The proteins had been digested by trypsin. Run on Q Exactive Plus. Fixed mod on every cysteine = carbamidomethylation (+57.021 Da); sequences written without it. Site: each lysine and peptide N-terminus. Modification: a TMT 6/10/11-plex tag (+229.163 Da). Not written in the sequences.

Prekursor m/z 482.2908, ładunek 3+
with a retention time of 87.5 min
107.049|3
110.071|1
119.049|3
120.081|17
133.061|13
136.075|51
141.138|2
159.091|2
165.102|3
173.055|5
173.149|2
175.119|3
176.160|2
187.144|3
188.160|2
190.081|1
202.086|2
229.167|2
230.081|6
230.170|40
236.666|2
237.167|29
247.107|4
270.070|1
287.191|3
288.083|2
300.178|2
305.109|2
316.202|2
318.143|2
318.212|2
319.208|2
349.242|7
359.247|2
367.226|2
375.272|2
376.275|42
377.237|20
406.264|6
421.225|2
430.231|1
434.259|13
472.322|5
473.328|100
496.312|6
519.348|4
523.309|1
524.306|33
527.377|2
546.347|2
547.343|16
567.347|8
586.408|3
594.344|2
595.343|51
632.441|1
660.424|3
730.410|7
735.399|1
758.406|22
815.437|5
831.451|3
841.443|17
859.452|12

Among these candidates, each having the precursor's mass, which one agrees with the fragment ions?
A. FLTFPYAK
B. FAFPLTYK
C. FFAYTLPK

C - FFAYTLPK. Matched b and y fragment ions: 2 for A, 3 for B and 9 for C.

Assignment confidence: 99%
Fragment matches: 473.33 (y2), 595.34 (b3), 136.08 (Y immonium), 376.28 (y1), 230.17 (whole tag), 524.31 (b2), 237.17 (y2(2+)), 758.41 (b4), 377.24 (b1), 841.44 (b5-H2O), 120.08 (F immonium), 859.45 (b5), 567.35 (a3), 349.24 (a1), 730.41 (a4), 496.31 (a2), 586.41 (y3), 359.25 (y1-NH3)